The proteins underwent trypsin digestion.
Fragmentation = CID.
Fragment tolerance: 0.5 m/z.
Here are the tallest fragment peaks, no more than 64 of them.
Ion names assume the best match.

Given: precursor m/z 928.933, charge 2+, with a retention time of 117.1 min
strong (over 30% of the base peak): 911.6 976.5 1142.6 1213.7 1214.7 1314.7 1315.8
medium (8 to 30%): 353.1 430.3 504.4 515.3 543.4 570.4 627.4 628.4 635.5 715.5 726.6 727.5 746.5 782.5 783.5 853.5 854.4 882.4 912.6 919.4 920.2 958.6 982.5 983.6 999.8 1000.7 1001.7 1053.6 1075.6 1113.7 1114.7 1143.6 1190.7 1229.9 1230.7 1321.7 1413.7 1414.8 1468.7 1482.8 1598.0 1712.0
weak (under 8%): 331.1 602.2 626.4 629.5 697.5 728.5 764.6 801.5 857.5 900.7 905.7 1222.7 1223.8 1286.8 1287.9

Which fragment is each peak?
| m/z | ion |
|---|---|
| 504.4 | y4 |
| 635.5 | y5 |
| 782.5 | y6 |
| 853.5 | y7 |
| 982.5 | y8 |
| 1142.6 | y9 |
| 1213.7 | y10 |
| 1314.7 | y11 |
| 1413.7 | y12 |
| 331.1 | b3 |
| 543.4 | b5 |
| 715.5 | b7 |
| 1075.6 | b10 |
| 1222.7 | b11 |
| 1482.8 | b13 |
| 764.6 | y6-H2O |
| 626.4 | b6-H2O |
| 627.4 | b6-NH3 |
| 697.5 | b7-H2O |
| 857.5 | b8-H2O |
| 515.3 | a5 |
| 976.5 | a9 |
| 920.2 | precursor-H2O^2+ |
| 1143.6 | y9 iso1 |
| 1214.7 | y10 iso1 |
| 1223.8 | b11 iso1 |
| 1315.8 | y11 iso1 |
| 1414.8 | y12 iso1 |

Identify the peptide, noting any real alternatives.
IGC(+57.02)LVTAC(+57.02)EAFMEDIK
Reliability: secure
Not ruled out: none in contention

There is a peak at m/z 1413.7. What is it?
Identity of m/z 1413.7: y12 - the last 12 residues (VTACEAFMEDIK), charge 1+.

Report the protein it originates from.
Isochorismatase (dhbB, P45743), residues 155 to 170.

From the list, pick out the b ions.
b3, b5, b7, b10, b11 and b13.

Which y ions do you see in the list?
y4, y5, y6, y7, y8, y9, y10, y11 and y12.